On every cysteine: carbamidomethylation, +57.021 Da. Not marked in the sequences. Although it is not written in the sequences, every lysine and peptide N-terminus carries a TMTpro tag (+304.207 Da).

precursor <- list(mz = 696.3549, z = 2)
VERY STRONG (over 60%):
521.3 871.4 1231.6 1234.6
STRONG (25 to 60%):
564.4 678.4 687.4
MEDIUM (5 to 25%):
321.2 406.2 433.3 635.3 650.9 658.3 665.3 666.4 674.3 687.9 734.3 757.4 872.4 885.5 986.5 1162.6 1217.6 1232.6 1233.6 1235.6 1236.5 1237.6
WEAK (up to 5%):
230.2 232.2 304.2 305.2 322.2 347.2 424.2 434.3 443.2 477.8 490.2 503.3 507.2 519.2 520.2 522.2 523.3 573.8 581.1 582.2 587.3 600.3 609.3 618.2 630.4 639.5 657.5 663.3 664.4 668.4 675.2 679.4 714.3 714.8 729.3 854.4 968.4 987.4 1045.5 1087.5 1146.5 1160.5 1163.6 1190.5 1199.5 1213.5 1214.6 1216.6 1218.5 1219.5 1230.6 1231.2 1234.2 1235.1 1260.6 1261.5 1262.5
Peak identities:
347.2 y3+
406.2 b1+
503.3 b2-H2O+
507.2 y4+
521.3 b2+
522.2 b2+ 13C
618.2 y5-NH3+
630.4 a3+
635.3 y5+
658.3 b3+
687.4 precursor-H2O++
734.3 y6+
757.4 b4+
871.4 y7+
872.4 y7+ 13C
885.5 b5+
986.5 y8+
987.4 y8+ 13C
1045.5 b6+
1146.5 b7+
1199.5 b8-H2O+
1217.6 b8+
1218.5 b8+ 13C
Shortlist:
#1 TDHVQCTAR [99%]
Modified residues: only the fixed ones
Share of listed intensity explained: 41%
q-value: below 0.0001
Protein: Putative glycosyltransferase (KY5_4995c, A0A291QEX9)
Order taken from the database: none

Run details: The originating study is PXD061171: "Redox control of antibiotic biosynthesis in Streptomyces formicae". Organism(s): Streptomyces formicae. Conditions of this sample: material: whole-cell biomass; medium: SFM agar; time: 5 days growth. Enzyme used for proteolysis: trypsin. Instrument: Orbitrap Eclipse, CID. MS2 resolution: low (0.5 m/z tolerance).